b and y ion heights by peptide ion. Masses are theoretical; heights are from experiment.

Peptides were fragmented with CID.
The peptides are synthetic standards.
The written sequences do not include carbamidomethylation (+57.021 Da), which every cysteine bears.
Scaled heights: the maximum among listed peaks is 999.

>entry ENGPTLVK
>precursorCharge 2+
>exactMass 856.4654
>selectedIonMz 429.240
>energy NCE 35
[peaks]
147.113[866] [y1+]
244.093[192] [b2+]
246.181[999] [y2+]
279.186[135] [y5++]
301.114[115] [b3+]
359.265[417] [y3+]
364.719[225] [y7++]
460.313[121] [y4+]
499.215[245] [b5+]
557.366[438] [y5+]
612.299[95] [b6+]
614.387[692] [y6+]
711.367[367] [b7+]
728.430[166] [y7+]

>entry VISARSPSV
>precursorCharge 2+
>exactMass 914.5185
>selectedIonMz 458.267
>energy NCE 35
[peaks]
205.118[2] [y2+]
213.160[256] [b2+]
264.169[1] [b5++]
273.156[1] [y5++]
300.192[24] [b3+]
302.171[21] [y3+]
307.685[1] [b6++]
352.190[33] [y7++]
356.211[7] [b7++]
371.229[5] [b4+]
389.203[23] [y4+]
399.727[54] [b8++]
408.732[37] [y8++]
527.330[28] [b5+]
545.304[26] [y5+]
614.362[24] [b6+]
616.341[45] [y6+]
703.373[999] [y7+]
711.415[2] [b7+]
798.447[19] [b8+]
816.457[12] [y8+]

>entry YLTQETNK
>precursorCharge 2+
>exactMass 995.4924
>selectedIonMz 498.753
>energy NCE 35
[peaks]
147.113[2] [y1+]
261.156[13] [y2+]
277.155[273] [b2+]
310.156[1] [y5++]
360.680[48] [y6++]
362.203[31] [y3+]
378.202[66] [b3+]
417.222[12] [y7++]
491.246[77] [y4+]
506.261[3] [b4+]
619.305[115] [y5+]
635.304[26] [b5+]
720.352[999] [y6+]
736.351[13] [b6+]
833.436[45] [y7+]
850.394[18] [b7+]

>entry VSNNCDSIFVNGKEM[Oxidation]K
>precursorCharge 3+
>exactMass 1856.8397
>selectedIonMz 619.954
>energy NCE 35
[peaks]
187.108[37] [b2+]
212.099[7] [y3++]
276.147[3] [y4++]
294.148[31] [y2+]
301.151[7] [b3+]
304.657[6] [y5++]
361.679[41] [y6++]
411.213[34] [y7++]
415.194[22] [b4+]
423.191[12] [y3+]
484.747[73] [y8++]
541.289[46] [y9++]
551.286[15] [y4+]
575.224[126] [b5+]
584.805[120] [y10++]
608.307[289] [y5+]
642.319[157] [y11++]
690.251[15] [b6+]
718.335[6] [b13++]
722.334[279] [y12++]
722.350[279] [y6+]
777.283[17] [b7+]
779.355[363] [y13++]
782.857[36] [b14++]
821.419[36] [y7+]
836.377[999] [y14++]
856.374[25] [b15++]
879.893[684] [y15++]
890.367[18] [b8+]
968.487[31] [y8+]
1037.436[14] [b9+]
1081.571[3] [y9+]
1136.504[9] [b10+]
1168.603[7] [y10+]
1250.547[2] [b11+]
1283.630[2] [y11+]
1307.568[1] [b12+]
1435.663[1] [b13+]

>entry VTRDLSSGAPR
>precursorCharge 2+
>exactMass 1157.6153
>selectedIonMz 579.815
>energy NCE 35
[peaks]
175.119[84] [y1+]
201.123[56] [b2+]
244.135[21] [y5++]
272.172[179] [y2+]
293.171[3] [b5++]
343.209[81] [y3+]
344.193[6] [y7++]
357.224[182] [b3+]
380.203[8] [b7++]
400.230[209] [y4+]
408.714[5] [b8++]
444.233[54] [b9++]
472.251[793] [b4+]
479.757[131] [y9++]
487.262[221] [y5+]
530.281[203] [y10++]
574.294[407] [y6+]
585.336[27] [b5+]
672.367[70] [b6+]
687.378[858] [y7+]
759.400[54] [b7+]
802.405[640] [y8+]
816.421[148] [b8+]
887.458[999] [b9+]
958.506[9] [y9+]
984.511[134] [b10+]

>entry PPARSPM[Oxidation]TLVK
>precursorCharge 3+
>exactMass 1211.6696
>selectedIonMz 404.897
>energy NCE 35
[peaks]
147.113[65] [y1+]
180.136[1] [y3++]
195.113[6] [b2+]
211.629[4] [b4++]
230.660[3] [y4++]
246.181[17] [y2+]
255.145[15] [b5++]
266.150[7] [b3+]
304.178[1] [y5++]
352.704[8] [y6++]
359.265[1] [y3+]
396.220[23] [y7++]
422.251[15] [b4+]
427.713[42] [b8++]
460.313[7] [y4+]
474.271[6] [y8++]
484.255[197] [b9++]
509.789[107] [y9++]
533.789[365] [b10++]
558.316[999] [y10++]
607.348[2] [y5+]
704.401[4] [y6+]
753.371[6] [b7+]
791.433[3] [y7+]
854.419[1] [b8+]
947.534[1] [y8+]
967.503[8] [b9+]

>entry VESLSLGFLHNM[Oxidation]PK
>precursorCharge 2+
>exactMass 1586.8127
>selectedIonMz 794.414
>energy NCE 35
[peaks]
229.118[15] [b2+]
244.166[45] [y2+]
316.150[44] [b3+]
391.201[43] [y3+]
429.234[30] [b4+]
480.242[131] [y8++]
505.244[172] [y4+]
516.266[36] [b5+]
536.784[37] [y9++]
542.295[20] [b10++]
580.300[123] [y10++]
599.317[17] [b11++]
629.350[50] [b6+]
636.842[97] [y11++]
642.303[352] [y5+]
680.358[566] [y12++]
686.372[31] [b7+]
721.361[19] [b13++]
744.879[124] [y13++]
755.387[268] [y6+]
833.440[28] [b8+]
902.455[229] [y7+]
946.524[40] [b9+]
959.477[999] [y8+]
1072.561[311] [y9+]
1083.583[216] [b10+]
1159.593[330] [y10+]
1197.626[101] [b11+]
1272.677[26] [y11+]
1344.662[206] [b12+]
1359.709[68] [y12+]
1441.714[2] [b13+]

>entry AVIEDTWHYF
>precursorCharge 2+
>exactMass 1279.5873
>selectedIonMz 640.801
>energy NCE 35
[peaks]
284.197[171] [b3+]
329.150[213] [y2+]
377.171[5] [y5++]
413.239[166] [b4+]
434.685[2] [y6++]
466.208[267] [y3+]
499.206[10] [y7++]
528.266[130] [b5+]
555.748[999] [y8++]
558.261[205] [b9++]
605.282[50] [y9++]
629.314[163] [b6+]
652.288[197] [y4+]
753.336[236] [y5+]
815.393[102] [b7+]
868.362[559] [y6+]
952.452[263] [b8+]
997.405[577] [y7+]
1110.489[556] [y8+]
1115.516[141] [b9+]
1209.557[3] [y9+]

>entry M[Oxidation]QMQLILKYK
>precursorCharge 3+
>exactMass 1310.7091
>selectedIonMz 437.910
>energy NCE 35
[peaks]
147.113[73] [y1+]
155.592[8] [y2++]
276.101[272] [b2+]
276.181[272] [y4++]
310.176[171] [y2+]
332.723[165] [y5++]
389.265[155] [y6++]
407.142[192] [b3+]
438.271[4] [y3+]
453.295[235] [y7++]
501.777[76] [b8++]
518.815[999] [y8++]
535.200[346] [b4+]
551.355[917] [y4+]
582.844[325] [y9++]
583.309[325] [b9++]
648.284[452] [b5+]
664.439[245] [y5+]
761.368[69] [b6+]
777.523[80] [y6+]
874.453[22] [b7+]
905.582[12] [y7+]
1002.547[3] [b8+]
1036.622[2] [y8+]

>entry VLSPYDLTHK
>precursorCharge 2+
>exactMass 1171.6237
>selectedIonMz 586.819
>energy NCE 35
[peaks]
213.160[98] [b2+]
284.172[8] [y2+]
300.192[99] [b3+]
385.219[28] [y3+]
397.245[3] [b4+]
437.227[123] [y7++]
480.743[999] [y8++]
498.303[37] [y4+]
537.285[82] [y9++]
560.308[9] [b5+]
613.330[22] [y5+]
675.335[17] [b6+]
776.394[24] [y6+]
788.419[17] [b7+]
873.446[419] [y7+]
889.467[2] [b8+]
960.479[384] [y8+]
1026.526[24] [b9+]
1073.563[10] [y9+]